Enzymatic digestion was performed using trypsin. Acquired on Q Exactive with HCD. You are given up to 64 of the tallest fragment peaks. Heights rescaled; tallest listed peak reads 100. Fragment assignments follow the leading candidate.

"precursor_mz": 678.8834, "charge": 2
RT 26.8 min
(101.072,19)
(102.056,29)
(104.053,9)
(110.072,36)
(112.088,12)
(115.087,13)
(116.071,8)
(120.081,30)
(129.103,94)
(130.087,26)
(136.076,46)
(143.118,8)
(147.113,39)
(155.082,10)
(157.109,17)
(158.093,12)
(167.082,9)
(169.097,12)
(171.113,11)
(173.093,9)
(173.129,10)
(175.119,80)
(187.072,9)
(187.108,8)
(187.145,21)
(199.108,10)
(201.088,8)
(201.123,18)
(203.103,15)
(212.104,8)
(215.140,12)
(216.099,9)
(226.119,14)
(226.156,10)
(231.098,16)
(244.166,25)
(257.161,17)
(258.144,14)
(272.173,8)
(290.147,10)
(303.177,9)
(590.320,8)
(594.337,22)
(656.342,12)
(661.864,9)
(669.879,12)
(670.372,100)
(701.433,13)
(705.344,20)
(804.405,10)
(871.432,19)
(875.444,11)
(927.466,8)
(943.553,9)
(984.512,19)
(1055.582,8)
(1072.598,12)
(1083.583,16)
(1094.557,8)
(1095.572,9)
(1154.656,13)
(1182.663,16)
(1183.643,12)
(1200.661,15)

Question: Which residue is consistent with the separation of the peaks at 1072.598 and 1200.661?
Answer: Observed difference: 128.063. Matching residue: glutamine (Q). Residue mass: 128.059.

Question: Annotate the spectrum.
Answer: 175.12 y1 +R, 701.43 y6, 943.55 y8 +LE, 1072.60 y9 +E, 1200.66 y10 +Q, 656.34 b5, 871.43 b7 +QS, 984.51 b8 +L, 1083.58 b9 +V, 1182.66 b10 +V, 157.11 y1-H2O, 158.09 y1-NH3, 257.16 y2-NH3, 1055.58 y9-NH3, 1183.64 y10-NH3, 1154.66 a10, 669.88 prec-H2O^2+, 670.37 prec-NH3^2+, 101.07 immonium Q, 102.06 immonium E, 112.09 immonium R-NH3

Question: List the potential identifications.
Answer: RQELEQSLVVR
Match probability: 99%

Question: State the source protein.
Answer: SWI/SNF-related matrix-associated actin-dependent regulator of chromatin subfamily D member 3 (SMARCD3, Q6STE5), residues 471 to 481.

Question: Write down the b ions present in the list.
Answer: b5, b7, b8, b9 and b10.

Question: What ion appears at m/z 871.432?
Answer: Assignment for m/z 871.432: b7, i.e. the first 7 residues (RQELEQS), charge 1+.